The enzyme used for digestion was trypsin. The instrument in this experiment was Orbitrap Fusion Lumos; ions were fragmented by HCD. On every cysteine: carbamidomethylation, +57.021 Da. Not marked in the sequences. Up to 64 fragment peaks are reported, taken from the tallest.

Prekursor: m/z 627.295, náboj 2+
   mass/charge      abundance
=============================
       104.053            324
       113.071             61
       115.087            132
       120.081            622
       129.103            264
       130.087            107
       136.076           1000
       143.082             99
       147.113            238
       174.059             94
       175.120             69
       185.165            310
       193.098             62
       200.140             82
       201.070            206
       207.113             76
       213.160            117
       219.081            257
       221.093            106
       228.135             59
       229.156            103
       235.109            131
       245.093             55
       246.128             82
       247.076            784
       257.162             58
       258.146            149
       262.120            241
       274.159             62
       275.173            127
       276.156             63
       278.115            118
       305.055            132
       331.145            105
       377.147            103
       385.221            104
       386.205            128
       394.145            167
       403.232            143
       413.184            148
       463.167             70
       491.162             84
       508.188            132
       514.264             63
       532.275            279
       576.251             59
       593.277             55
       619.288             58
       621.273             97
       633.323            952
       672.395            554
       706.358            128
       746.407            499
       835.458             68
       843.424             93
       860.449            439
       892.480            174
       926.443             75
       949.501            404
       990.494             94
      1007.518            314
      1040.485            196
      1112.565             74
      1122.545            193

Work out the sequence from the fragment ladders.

Neutral precursor mass: 1252.575 Da, from m/z 627.295 at charge 2+.

Series: y; read from: C-terminus; start: water plus a proton (19.018):
y1 147.113: +128.095 = K
y2 275.173: +128.060 = Q
y3 403.232: +128.059 = Q
y4 532.275: +129.043 = E
y5 633.323: +101.048 = T
y6 746.407: +113.084 = L/I
y7 860.449: +114.042 = N
y8 1007.518: +147.069 = F
y9 1122.545: +115.027 = D
Difference between MH+ and the last y ion: 131.04 = M

b ladder as read from the N-terminus, with a proton (1.007) as the base:
b2 247.076: +246.069 = possibly D + M (order not shown)
b3 394.145: +147.069 = F
b4 508.188: +114.043 = N
b5 621.273: +113.085 = L/I

The matched sequence, MDFNLTEQQK, has a theoretical mass of 1252.576 Da. The masses do not tell L from I, so that choice is not read from the ladders.

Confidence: 99%
Peak assignments: y(5) 633.323 | b(2) 247.076 | imm(F) 120.081 | y(6) 746.407 | y(7) 860.449 | imm(M) 104.053 | y(8) 1007.518 | y(4) 532.275 | y(1)-H2O 129.103 | a(2) 219.081 | int. FN 262.120 | y(1) 147.113 | y(9) 1122.545 | b(3) 394.145 | y(2)-NH3 258.146 | y(3) 403.232 | b(4) 508.188 | y(3)-NH3 386.205 | y(2) 275.173 | y(1)-NH3 130.087 | y(3)-H2O 385.221 | int. DFN 377.147 | b(5) 621.273 | y(8)-NH3 990.494 | y(7)-NH3 843.424 | b(4)-NH3 491.162 | int. NL-CO 200.140 | y(4)-H2O 514.264 | int. NL 228.135 | y(2)-H2O 257.162 | a(5) 593.277
Apparently also in the isolation window: AAYGGYPSLVEK (2+), giving b(2) 143.082 | y(2) 276.156 | y(6) 672.395 | y(7) 835.458 | y(8) 892.480 | y(9) 949.501 | y(10) 1112.565